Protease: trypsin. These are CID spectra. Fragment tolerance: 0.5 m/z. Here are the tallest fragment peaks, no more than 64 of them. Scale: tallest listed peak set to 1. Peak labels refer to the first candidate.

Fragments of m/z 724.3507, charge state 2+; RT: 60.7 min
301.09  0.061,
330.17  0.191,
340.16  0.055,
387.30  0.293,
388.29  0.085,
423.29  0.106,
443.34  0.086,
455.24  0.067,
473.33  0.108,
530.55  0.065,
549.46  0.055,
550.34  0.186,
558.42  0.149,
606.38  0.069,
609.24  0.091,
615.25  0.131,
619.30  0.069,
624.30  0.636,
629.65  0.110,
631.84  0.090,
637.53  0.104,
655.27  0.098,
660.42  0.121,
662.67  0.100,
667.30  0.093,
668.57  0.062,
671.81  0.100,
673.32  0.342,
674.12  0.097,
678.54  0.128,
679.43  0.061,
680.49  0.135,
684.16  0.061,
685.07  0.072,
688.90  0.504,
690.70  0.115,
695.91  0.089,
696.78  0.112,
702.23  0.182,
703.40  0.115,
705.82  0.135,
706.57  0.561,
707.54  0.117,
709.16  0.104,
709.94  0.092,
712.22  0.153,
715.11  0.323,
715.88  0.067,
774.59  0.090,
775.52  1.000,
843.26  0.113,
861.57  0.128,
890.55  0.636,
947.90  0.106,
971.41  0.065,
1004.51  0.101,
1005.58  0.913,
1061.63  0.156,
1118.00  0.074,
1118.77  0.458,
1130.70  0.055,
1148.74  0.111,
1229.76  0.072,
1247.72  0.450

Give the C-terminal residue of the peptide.
R (arginine).

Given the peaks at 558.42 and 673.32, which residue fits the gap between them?
The peaks are 114.90 apart, matching aspartate (D) with residue mass 115.03.

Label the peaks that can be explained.
387.30	y3
550.34	y4
678.54	y5
775.52	y6
890.55	y7
1005.58	y8
1118.77	y9
1247.72	y10
624.30	y10 2+
330.17	b3
443.34	b4
558.42	b5
673.32	b6
1061.63	b9
660.42	y5-H2O
1229.76	y10-H2O
715.11	p-H2O 2+
388.29	y3 M+1
679.43	y5 M+1

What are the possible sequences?
TVELDDPQYTTR(+10)
Est. probability: 0.99